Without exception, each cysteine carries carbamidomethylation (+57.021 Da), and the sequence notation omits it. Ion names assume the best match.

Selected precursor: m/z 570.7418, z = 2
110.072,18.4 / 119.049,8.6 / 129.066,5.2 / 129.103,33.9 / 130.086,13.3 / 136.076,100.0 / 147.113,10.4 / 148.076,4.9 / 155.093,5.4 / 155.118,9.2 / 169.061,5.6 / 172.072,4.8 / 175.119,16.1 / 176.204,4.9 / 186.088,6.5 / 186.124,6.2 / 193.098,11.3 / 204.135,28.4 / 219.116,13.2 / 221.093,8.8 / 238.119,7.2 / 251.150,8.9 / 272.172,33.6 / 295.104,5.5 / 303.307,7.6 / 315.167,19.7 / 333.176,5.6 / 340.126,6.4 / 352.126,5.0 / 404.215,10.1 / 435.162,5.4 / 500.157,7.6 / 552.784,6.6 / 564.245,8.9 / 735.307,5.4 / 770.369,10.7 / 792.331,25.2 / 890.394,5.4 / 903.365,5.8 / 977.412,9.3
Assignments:
mz,ion
129.103,y1-H2O
130.086,y1-NH3
136.076,imm. Y
147.113,y1
172.072,int(GN)
186.088,int(GQ)
186.124,y2-H2O
193.098,a2
204.135,y2
221.093,b2
315.167,y3-H2O
333.176,y3
404.215,y4
564.245,y5
735.307,y7
792.331,y8
903.365,y9-NH3
977.412,y10
Peptide matches:
1. YGQGGNCAEGK	0.99
Modifications: only the fixed ones | Elemental formula: C45H69N15O18S | Mass error: +2.2 ppm | Intensity explained: 61% | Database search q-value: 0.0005 | Organism: Mus musculus | Stretches of unproven order: G5-N6

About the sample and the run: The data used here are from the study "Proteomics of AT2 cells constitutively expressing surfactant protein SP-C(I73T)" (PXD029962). Sample from Mus musculus. AT2 cells isolated, proteins extracted by MPLEx, reduced, alkylated, trypsin digested, C18 desalted; nanoLC (70 cm C18) on Q Exactive HF-X, data-dependent HCD, label-free. Experimental condition: strain: C57BL/6J; material: isolated lung alveolar type 2 cells; genotype: Sftpc I73T knock-in (I73T/CreERT). Cleaved with trypsin. The data were collected using HCD fragmentation.